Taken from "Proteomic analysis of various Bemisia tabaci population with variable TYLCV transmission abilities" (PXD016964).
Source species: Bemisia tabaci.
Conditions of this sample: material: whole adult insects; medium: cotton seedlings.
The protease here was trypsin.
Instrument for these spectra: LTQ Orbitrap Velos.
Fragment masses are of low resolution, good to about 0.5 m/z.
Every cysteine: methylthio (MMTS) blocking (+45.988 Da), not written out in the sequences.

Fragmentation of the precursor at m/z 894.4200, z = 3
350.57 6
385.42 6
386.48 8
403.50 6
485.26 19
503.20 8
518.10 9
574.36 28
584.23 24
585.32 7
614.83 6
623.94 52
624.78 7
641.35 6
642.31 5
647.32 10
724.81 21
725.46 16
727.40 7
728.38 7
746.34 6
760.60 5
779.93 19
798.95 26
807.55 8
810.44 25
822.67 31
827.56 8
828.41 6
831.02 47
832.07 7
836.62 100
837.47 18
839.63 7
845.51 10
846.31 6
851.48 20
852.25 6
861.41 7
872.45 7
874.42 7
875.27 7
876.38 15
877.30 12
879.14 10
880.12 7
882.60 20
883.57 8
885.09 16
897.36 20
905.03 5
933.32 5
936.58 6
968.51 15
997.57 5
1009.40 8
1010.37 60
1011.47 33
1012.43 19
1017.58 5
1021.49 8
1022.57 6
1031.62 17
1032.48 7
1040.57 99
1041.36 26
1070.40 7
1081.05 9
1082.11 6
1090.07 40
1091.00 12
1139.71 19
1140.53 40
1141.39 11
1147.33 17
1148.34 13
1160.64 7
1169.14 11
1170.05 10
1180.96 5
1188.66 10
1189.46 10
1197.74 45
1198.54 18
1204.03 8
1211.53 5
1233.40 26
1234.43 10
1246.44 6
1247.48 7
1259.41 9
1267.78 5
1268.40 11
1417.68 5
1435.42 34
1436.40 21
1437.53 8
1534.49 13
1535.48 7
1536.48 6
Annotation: 836.62 [b17++], 1040.57 [y18++], 1010.37 [y8], 623.94 [y10++], 831.02 [y14++], 1197.74 [y22++], 1140.53 [y20++], 1090.07 [y19++], 1435.42 [b15], 1011.47 [y8 iso1], 822.67 [y23+++], 574.36 [y9++], 798.95 [y22+++], 1233.40 [b13], 810.44 [y6], 584.23 [b7-H2O], 724.81 [y12++], 1436.40 [b15 iso1], 897.36 [y7], 851.48 [y24+++], 779.93 [y21+++], 1147.33 [y9], 1031.62 [y18-H2O++], 968.51 [y16++], 1148.34 [y9 iso1], 1534.49 [b16], 1169.14 [y21++], 1234.43 [b13 iso1], 647.32 [y5], 1188.66 [y22-H2O++], 1081.05 [y19-H2O++], 518.10 [y4], 503.20 [b6], 1021.49 [b11], 1204.03 [b23++], 875.27 [b10-H2O], 1535.48 [b16 iso1], 585.32 [b7-H2O iso1], 1246.44 [y10], 746.34 [b9], 1022.57 [b11 iso1], 936.58 [b19++]
Best candidate: [+42.0106]-SSAGGTVGSFKPDSDVHISYEDQQK
Confidence in the match: 0.99
Modifications: acetylation on the N-terminus
Bond coverage: 18 of 24
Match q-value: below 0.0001
Protein: Prefoldin subunit 4 (BEMITA_LOCUS4647, A0A9P0F180)
Protein's organism: Bemisia tabaci
Observed mass: 2680.238 Da